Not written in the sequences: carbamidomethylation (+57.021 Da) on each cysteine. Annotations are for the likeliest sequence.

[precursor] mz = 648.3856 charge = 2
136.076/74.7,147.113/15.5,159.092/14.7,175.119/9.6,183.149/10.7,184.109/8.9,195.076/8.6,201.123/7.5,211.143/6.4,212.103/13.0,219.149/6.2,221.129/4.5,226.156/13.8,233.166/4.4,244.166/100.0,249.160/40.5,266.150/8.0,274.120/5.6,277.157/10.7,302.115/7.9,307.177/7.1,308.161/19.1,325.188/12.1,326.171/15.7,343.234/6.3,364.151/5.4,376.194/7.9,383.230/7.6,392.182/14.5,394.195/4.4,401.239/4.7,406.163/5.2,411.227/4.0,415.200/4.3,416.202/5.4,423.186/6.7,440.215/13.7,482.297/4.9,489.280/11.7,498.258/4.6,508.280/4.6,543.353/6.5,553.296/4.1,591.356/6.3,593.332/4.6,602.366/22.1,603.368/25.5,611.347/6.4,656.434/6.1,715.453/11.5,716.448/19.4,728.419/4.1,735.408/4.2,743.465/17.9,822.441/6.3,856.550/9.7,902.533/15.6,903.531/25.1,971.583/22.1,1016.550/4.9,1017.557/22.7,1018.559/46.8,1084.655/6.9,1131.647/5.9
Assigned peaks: [(147.113, "y1"), (184.109, "a2"), (195.076, "b2-NH3"), (212.103, "b2"), (226.156, "y2-H2O"), (244.166, "y2"), (307.177, "b3-H2O"), (308.161, "b3-NH3"), (325.188, "b3"), (326.171, "internal-PLD"), (343.234, "y3"), (401.239, "internal-LSLS"), (423.186, "b4-NH3"), (440.215, "b4"), (543.353, "y5"), (553.296, "b5"), (591.356, "y11(2+)"), (656.434, "y6"), (735.408, "b7-H2O"), (743.465, "y7"), (822.441, "b8-H2O"), (856.550, "y8"), (971.583, "y9"), (1084.655, "y10"), (1131.647, "b11-H2O")]
Best candidate: NPLDLSLSLVPK
Chance of being right: 99%
PTMs: none | Elemental formula: C59H102N14O18 | Theoretical neutral mass: 1294.7497 Da | Share of listed intensity explained: 40% | Protein: Vitellogenin domain-containing protein (101743290, A0A8R2M810) | Location: 2278-2289 | Stretches of unproven order: S8-L9
Probably co-isolated: YLDWILLNSR, charge 2, m/z 646.86; its peaks: y1 175.119, b2 277.157, y3 376.194, b3 392.182, y4 489.280, y5 602.366, y8 1016.550

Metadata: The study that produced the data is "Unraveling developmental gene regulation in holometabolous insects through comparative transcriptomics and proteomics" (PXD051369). Sample from Bombyx mori. Experimental condition: material: whole animal; time: pupa, day 3 post-pupation; stage: pupa. Protein cleavage by trypsin. The instrument in this experiment was Orbitrap Exploris 480; ions were fragmented by HCD.